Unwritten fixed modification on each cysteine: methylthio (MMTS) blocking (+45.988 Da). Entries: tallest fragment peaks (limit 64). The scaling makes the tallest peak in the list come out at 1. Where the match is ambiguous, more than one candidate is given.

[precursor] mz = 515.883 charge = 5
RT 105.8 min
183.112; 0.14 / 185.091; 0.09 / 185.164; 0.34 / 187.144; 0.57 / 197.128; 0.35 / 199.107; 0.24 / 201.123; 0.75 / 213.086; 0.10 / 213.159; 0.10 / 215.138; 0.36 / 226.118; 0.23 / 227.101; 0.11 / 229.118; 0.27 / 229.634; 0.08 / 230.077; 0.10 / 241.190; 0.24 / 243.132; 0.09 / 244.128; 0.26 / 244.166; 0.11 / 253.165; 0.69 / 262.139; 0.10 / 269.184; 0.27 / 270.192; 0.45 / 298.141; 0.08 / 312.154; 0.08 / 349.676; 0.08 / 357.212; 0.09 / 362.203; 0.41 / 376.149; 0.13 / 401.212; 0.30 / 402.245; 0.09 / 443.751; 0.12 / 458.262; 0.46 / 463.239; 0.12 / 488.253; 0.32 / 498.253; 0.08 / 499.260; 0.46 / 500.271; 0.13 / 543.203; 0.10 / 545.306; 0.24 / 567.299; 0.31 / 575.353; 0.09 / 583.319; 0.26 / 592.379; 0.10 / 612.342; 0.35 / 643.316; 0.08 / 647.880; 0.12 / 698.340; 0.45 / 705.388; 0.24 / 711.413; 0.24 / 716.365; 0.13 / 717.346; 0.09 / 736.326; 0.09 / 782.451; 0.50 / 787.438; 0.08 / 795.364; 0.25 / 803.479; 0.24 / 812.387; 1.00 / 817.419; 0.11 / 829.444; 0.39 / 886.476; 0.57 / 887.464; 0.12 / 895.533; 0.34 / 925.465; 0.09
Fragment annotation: 362.20 y4; 499.26 y5 +H; 612.34 y6 +L; 711.41 y7 +V; 782.45 y8 +A; 895.53 y9 +I; 647.88 y13²⁺; 705.39 y14²⁺ +D; 270.19 b2 +LR; 583.32 b5 +PSE; 698.34 b6 +D; 349.68 b6²⁺; 812.39 b7 +N; 925.47 b8 +L; 463.24 b8²⁺; 253.17 b2-NH3; 795.36 b7-NH3; 357.21 int DKI; 543.20 int PSEDN
Proposed peptide: LRPSEDNLQLDGVDKIAVLHGGTK, very strong, 99%
Intensity explained: 40%
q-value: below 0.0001
From protein: Endoplasmic reticulum transmembrane helix translocase (SPF1, P39986)
Species: Saccharomyces cerevisiae
Measured neutral mass: 2574.379 Da

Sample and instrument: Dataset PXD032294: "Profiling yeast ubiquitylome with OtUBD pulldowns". The sample was taken from Saccharomyces cerevisiae. Experimental condition: material: whole cell lysate, affinity pulldown eluate; medium: YPD; time: mid-exponential phase. The digest was prepared with trypsin. Instrument = Q Exactive.